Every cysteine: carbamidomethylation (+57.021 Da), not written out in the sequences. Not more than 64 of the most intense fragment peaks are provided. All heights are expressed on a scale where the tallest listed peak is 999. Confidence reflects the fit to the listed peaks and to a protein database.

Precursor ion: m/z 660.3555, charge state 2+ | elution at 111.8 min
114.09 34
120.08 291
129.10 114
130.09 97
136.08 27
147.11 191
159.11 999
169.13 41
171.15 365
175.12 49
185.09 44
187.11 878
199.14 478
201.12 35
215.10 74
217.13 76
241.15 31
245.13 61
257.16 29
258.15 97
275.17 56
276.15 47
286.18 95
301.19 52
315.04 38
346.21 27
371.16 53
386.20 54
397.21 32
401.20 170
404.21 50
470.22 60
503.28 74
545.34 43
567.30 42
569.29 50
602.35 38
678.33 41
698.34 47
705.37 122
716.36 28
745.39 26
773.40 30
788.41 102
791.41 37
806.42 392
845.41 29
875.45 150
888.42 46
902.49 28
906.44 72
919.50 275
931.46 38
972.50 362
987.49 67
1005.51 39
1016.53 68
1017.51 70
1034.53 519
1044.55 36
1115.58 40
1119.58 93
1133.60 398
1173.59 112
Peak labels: {"159.11": "a2", "187.11": "b2", "1034.53": "y8", "199.14": "internal VV", "1133.60": "y9", "806.42": "y6", "171.15": "internal VV-CO", "919.50": "y7", "147.11": "y1", "401.20": "b4", "705.37": "y5", "129.10": "y1-H2O", "1173.59": "b10", "788.41": "y6-H2O", "258.15": "y2-H2O", "130.09": "y1-NH3", "286.18": "b3", "215.10": "internal VD", "1017.51": "y8-NH3", "276.15": "y2", "545.34": "y4", "567.30": "y9^2", "1115.58": "y9-H2O", "931.46": "b8", "1044.55": "b9"}
Possible peptides:
1) SVVDLTCRLEK, probability 0.99
PTMs: only the fixed ones | Calculated monoisotopic mass: 1318.6915 Da | Matched intensity: 70% | Protein match: Glyceraldehyde-3-phosphate dehydrogenase (GAPDH, P04406) | Protein's organism: Homo sapiens | Order not shown by the fragments: S1-V2

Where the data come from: The sample analysed here came from Homo sapiens. The sample: strain: HEK293T; material: cells; method: Q Exactive, data-dependent MS/MS. Note that fragmentation was by HCD.